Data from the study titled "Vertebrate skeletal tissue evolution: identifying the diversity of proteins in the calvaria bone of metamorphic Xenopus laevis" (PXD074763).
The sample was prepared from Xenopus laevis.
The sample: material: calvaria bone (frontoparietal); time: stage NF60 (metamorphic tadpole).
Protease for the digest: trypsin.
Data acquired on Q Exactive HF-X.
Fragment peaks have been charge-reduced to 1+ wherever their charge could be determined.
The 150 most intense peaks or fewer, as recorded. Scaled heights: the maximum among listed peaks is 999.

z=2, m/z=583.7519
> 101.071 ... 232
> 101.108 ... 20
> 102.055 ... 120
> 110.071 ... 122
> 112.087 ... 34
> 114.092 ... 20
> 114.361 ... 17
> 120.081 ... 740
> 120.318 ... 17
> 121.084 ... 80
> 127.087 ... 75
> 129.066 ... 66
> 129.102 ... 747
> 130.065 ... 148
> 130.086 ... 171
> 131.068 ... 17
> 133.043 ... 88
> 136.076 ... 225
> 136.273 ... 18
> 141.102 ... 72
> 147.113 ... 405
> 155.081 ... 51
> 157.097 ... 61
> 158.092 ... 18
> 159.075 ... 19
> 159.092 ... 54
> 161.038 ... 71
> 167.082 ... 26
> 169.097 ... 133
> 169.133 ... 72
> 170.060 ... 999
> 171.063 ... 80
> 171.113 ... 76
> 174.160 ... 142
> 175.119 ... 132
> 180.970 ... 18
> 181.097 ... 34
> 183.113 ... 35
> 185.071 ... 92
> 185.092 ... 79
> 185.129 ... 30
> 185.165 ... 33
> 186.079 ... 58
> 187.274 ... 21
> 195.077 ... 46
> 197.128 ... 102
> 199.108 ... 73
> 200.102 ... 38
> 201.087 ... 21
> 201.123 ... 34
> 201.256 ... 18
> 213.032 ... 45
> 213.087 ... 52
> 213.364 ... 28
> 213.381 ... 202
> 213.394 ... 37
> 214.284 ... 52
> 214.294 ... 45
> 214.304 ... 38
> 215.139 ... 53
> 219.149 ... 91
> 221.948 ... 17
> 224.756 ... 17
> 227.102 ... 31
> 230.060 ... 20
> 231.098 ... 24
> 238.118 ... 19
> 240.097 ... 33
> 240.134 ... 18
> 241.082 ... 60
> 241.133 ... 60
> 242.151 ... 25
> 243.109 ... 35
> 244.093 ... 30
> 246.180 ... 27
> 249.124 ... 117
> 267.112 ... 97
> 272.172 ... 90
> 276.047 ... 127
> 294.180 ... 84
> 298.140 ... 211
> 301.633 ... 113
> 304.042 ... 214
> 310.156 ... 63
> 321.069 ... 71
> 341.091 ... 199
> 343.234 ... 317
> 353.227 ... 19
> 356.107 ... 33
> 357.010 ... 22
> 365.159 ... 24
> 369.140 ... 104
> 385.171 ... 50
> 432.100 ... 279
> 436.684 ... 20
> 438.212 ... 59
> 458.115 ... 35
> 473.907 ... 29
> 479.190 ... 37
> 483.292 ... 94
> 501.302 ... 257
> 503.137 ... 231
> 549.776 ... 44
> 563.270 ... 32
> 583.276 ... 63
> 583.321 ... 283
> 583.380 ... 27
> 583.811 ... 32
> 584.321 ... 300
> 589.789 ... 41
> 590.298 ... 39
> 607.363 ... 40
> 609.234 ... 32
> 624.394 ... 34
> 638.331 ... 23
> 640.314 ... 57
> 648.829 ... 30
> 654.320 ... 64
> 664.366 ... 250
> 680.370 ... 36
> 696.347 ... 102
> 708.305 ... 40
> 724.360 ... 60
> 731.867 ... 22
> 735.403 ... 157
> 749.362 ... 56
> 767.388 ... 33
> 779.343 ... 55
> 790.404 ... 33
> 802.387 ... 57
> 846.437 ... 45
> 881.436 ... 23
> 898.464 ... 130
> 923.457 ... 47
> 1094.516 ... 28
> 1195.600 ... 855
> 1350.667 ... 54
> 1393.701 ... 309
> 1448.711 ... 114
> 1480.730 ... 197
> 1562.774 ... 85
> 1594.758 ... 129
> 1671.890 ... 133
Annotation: y1 at 147.113; y2 at 246.180; y3 at 343.234; y5 at 501.302; y6 at 664.366; y7 at 735.403; y8 at 846.437; b2 at 321.069; b3 at 432.100; b4 at 503.137; y1-H2O at 129.102; y1-NH3 at 130.086; y5-H2O at 483.292; y5-H2O 2+ at 242.151; a1 at 133.043; Imm-K at 101.108; Imm-Y at 136.076
Best match: C[+57.0215]C[+57.0215]Q[-17.0265]AYGTPVK
P(correct): 0.90
Modified residues: carbamidomethylation on C1, carbamidomethylation on C2 and ammonia loss on Q3; Elemental formula: C49H75N13O16S2; Precursor error: -0.3 ppm; Bond coverage: 7 of 9; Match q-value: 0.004; Neutral mass: 1165.489 Da; Order taken from the database: G6-T7